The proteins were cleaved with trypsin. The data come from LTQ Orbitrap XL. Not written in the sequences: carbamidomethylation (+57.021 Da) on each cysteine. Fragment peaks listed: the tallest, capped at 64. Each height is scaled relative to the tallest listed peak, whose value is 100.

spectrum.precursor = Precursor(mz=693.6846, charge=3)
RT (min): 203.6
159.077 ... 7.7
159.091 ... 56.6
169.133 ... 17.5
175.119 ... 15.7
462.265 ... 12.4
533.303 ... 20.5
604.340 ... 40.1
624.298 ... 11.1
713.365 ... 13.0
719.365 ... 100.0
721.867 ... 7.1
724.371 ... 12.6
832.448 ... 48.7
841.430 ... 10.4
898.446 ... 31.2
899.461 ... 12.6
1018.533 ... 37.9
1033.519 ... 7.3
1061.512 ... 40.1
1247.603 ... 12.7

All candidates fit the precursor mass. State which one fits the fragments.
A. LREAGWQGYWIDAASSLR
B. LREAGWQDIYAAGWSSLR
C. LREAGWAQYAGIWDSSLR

LREAGWQGYWIDAASSLR, listed as A. Per candidate, the matched b and y ions number 13 for A, 4 for B and 3 for C.

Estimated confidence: high, 99%
Fragment ions:
719.365: y7
159.091: immonium W
832.448: y8
1061.512: b9
604.340: y6
1018.533: y9
898.446: b8
533.303: y5
175.119: y1
713.365: b6
1247.603: b10
462.265: y4
624.298: b10++
841.430: b7
159.077: internal-AS
1033.519: a9